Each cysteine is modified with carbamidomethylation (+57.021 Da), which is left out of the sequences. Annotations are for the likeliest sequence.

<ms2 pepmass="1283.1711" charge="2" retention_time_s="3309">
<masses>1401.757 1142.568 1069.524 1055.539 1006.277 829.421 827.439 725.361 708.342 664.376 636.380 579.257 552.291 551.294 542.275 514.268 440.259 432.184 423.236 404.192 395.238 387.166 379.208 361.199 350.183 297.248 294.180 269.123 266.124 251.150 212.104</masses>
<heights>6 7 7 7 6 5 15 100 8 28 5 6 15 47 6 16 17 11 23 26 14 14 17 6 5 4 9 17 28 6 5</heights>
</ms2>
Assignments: 212.104 -> int. PN, 251.150 -> int. IH, 266.124 -> int. HQ, 269.123 -> int. PNG, 294.180 -> y2, 379.208 -> int. IHQ, 395.238 -> a4, 423.236 -> b4, 432.184 -> int. PNGY, 514.268 -> y4, 542.275 -> int. HQLY, 551.294 -> b5, 579.257 -> int. PNGYF, 636.380 -> a6, 664.376 -> b6, 708.342 -> y6-NH3, 725.361 -> y6, 827.439 -> b7, 1055.539 -> b9, 1142.568 -> b10
Matches:
#1 TAIHQLYLDSNKIETIPNGYFK, 0.90
PTMs: none; Chemical formula: C118H181N29O35; Theoretical neutral mass: 2564.3275 Da; Matched intensity: 77%; Backbone bonds with an ion: 9 of 21; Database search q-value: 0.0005; Species: Homo sapiens; Precursor neutral mass: 2564.328 Da; Termini: one end was not made by the enzyme; Residues the ladder does not order: T1-H4, L8-D9, N11-I16, P17-N18, G19-Y20, F21-K22

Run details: The sample originates from Homo sapiens. Conditions of this sample: material: skin, hip; extract: cellular fraction (NaCl/CHAPS). Cleavage enzyme: trypsin. The instrument in this experiment was LTQ Orbitrap Velos.